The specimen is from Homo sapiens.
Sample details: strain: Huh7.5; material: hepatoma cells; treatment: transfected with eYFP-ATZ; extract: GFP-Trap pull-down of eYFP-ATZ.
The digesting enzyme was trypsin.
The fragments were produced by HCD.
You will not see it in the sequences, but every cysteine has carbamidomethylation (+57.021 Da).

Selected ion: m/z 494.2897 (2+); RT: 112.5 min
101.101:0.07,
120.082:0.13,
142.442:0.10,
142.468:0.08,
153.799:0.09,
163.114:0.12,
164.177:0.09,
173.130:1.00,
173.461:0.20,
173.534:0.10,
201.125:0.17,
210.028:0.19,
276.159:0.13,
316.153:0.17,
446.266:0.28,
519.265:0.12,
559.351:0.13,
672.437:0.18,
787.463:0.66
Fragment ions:
276.159,y2
446.266,y4
559.351,y5
672.437,y6
787.463,y7
201.125,b2
316.153,b3
173.130,a2
What it could be: {"SLDLLGLEK": "99%"}
Modified residues: none
Molecular formula: C44H78N10O15
Theoretical neutral mass: 986.5648 Da
Error: +0.0 ppm
Intensity explained: 68%
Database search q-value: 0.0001
Protein: Tyrosyl-DNA phosphodiesterase 2 (TDP2, O95551)
Position in protein: 333-341
Taxon: Homo sapiens
Precursor neutral mass: 986.565 Da
Residues the ladder does not order: S1-L2, G6-L7, E8-K9